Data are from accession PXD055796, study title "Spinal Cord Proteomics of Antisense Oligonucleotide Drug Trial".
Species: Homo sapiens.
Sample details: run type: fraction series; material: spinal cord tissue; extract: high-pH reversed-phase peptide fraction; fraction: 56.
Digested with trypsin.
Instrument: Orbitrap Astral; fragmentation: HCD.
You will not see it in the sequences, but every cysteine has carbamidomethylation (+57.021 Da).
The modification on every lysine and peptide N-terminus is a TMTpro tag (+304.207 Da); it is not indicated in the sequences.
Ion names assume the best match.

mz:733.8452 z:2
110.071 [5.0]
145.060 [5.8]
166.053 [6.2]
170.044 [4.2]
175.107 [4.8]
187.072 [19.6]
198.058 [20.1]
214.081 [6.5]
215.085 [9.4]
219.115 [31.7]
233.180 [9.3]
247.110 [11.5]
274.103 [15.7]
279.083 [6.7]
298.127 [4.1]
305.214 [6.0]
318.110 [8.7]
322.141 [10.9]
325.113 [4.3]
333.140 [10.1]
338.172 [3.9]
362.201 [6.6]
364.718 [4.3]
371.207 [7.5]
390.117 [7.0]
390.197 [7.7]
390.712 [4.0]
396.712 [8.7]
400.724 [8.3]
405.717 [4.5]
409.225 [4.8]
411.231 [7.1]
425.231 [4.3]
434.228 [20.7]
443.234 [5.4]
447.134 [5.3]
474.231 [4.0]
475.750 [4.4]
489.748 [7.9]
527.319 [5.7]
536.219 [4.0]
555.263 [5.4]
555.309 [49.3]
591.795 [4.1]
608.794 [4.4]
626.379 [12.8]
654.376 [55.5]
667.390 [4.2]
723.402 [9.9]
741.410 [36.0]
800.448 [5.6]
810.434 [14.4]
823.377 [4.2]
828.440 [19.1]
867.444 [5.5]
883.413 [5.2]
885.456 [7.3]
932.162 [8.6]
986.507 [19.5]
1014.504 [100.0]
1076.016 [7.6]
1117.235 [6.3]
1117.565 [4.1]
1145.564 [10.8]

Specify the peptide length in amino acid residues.
Length: 11 residues.

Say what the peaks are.
y2 at 175.107; y3 at 322.141; b2 at 555.309; b3 at 654.376; b4 at 741.410; b5 at 828.440; b6 at 885.456; b7 at 1014.504; b4-H2O at 723.402; b5-H2O at 810.434; b6-H2O at 867.444; a2 at 527.319; a3 at 626.379; a5 at 800.448; a7 at 986.507; int. SG at 145.060; int. GE at 187.072; int. M[Oxidation]V-CO at 219.115; int. M[Oxidation]V at 247.110; int. SGE at 274.103; int. MM[Oxidation] at 279.083; int. GEM at 318.110; cleaved tag at 305.214

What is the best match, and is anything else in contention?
{"SYVSSGEMM[Oxidation]VG": "95%"}

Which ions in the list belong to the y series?
y2 and y3.

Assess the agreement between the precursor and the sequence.
The deviation from the calculated m/z of 733.8450 is +0.3 ppm.

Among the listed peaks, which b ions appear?
b2, b3, b4, b5, b6 and b7.